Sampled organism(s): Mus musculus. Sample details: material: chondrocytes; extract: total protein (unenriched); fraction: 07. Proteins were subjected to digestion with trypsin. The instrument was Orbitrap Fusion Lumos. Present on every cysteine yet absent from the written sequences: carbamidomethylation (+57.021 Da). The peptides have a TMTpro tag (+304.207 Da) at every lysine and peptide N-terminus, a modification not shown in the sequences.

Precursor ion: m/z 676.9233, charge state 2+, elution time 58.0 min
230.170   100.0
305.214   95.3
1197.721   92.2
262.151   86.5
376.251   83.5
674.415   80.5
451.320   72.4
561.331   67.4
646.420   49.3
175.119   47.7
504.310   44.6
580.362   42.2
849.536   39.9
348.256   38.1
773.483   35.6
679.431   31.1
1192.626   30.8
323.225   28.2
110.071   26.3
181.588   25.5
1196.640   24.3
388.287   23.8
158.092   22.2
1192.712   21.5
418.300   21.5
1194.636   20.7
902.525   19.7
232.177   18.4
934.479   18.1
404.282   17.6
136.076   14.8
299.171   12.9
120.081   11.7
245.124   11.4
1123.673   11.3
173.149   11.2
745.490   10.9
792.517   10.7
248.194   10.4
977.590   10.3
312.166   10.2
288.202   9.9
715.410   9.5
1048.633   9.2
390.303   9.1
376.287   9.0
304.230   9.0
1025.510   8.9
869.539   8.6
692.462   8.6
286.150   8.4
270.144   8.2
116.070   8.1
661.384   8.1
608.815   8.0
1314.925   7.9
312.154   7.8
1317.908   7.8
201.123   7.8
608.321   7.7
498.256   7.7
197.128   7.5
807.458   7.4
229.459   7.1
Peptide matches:
1. AQGLVEK - 0.99
Modifications: only the fixed ones | Molecular formula: C48[13C]14H107N11[15N]4O17 | Theoretical neutral mass: 1351.8320 Da | Error: +0.0 ppm | Bond coverage: 6 of 6 | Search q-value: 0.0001 | Species: Mus musculus | Neutral mass: 1351.832 Da | Order not fixed by the main ion series: none
Fragment ions:
internal QGL	299.17
tag ion	305.21
a1	348.26
b1	376.25
y1	451.32
b2	504.31
b3	561.33
y2	580.36
a4	646.42
b4	674.42
y3	679.43
a5	745.49
b5	773.48
y4	792.52
y5	849.54
b6	902.53
y6	977.59